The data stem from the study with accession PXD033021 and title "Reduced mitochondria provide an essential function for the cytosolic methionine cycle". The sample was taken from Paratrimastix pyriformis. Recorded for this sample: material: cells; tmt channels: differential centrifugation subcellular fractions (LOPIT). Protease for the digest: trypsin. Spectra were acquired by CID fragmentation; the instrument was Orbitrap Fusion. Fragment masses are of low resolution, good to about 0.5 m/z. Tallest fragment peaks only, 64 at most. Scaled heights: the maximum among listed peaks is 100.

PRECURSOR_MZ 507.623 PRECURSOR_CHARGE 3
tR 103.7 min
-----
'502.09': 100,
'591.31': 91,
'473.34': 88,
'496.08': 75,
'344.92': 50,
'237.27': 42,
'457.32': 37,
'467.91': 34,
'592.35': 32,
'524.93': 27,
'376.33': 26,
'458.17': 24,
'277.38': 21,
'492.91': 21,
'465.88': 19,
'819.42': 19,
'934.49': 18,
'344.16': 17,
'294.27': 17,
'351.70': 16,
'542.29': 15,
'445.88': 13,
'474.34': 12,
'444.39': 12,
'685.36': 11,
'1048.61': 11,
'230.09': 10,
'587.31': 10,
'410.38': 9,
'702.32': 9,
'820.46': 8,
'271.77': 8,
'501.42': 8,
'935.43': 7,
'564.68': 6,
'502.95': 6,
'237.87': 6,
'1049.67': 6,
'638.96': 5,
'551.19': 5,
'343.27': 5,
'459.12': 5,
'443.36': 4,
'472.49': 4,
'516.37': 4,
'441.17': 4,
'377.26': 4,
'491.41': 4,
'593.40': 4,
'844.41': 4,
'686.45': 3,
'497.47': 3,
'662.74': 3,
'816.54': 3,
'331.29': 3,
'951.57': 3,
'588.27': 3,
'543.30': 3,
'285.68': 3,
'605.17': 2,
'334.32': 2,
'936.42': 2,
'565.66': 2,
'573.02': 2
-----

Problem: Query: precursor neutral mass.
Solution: It comes to 1519.847 Da, via (m/z − 1.00728) × 3.

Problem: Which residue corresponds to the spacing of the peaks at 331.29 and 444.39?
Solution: Here the gap is 113.10, a match for leucine or isoleucine (L/I) with its residue mass of 113.08.

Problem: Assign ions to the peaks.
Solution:
y2²⁺: 237.27
y3²⁺: 294.27
b1: 331.29
b4²⁺: 344.92
y4²⁺: 351.70
y1: 376.33
y1+i: 377.26
b5²⁺: 410.38
b2: 444.39
y6²⁺: 465.88
b6²⁺: 467.91
y2: 473.34
y2+i: 474.34
b7²⁺: 524.93
y3: 587.31
y3+i: 588.27
b3: 591.31
b3+i: 592.35
y4-NH3: 685.36
y4-NH3+i: 686.45
y4: 702.32
b5: 819.42
b5+i: 820.46
b6: 934.49
b6+i: 935.43
b7: 1048.61
b7+i: 1049.67

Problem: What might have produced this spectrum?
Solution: [TMT6plex]-TIFPMDNPK[TMT6plex] (confidence 99%)

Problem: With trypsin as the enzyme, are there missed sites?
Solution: No.